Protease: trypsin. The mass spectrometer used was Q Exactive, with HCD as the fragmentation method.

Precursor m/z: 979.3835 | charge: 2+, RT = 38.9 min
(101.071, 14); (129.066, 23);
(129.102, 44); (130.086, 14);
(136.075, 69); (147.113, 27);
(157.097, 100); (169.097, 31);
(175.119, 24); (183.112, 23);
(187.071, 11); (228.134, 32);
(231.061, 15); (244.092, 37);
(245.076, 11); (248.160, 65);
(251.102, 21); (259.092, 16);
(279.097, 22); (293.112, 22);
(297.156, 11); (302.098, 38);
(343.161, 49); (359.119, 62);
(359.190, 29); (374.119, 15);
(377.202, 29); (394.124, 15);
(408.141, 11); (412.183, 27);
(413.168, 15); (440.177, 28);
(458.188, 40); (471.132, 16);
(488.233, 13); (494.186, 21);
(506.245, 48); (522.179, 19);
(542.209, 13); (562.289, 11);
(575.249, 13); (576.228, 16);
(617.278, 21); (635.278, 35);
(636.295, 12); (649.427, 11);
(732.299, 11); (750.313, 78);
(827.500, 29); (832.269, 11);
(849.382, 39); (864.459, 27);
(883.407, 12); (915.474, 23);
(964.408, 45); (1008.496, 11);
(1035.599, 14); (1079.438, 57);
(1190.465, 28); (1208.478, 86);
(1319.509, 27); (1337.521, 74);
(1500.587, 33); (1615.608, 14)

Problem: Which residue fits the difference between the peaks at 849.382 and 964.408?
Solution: The interval measures 115.026 and matches aspartate (D), residue mass 115.027.

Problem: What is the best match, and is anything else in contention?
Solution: VGADDYEEDDVDEEETK (confidence 0.99)

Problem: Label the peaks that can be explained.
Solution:
internal GA-CO 101.071
internal GA 129.066
a_2 129.102
y_1-NH3 130.086
imm. Y 136.075
y_1 147.113
b_2 157.097
internal AD 187.071
b_3 228.134
internal DD 231.061
internal GAD 244.092
internal ED 245.076
y_2 248.160
internal DY-CO 251.102
internal EE 259.092
internal DY 279.097
internal YE 293.112
internal ADD 302.098
b_4 343.161
internal GADD 359.119
y_3-H2O 359.190
internal EED 374.119
y_3 377.202
internal DDY 394.124
internal DYE 408.141
b_5-H2O 440.177
b_5 458.188
y_4-H2O 488.233
y_4 506.245
y_5-H2O 617.278
y_6-H2O 732.299
y_6 750.313
y_7 849.382
y_8 964.408
y_9 1079.438
y_11-H2O 1319.509
y_11 1337.521
y_12 1500.587
y_13 1615.608

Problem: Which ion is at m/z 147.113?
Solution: The ion at m/z 147.113 is y_1, corresponding to the last residue (K), charge 1+.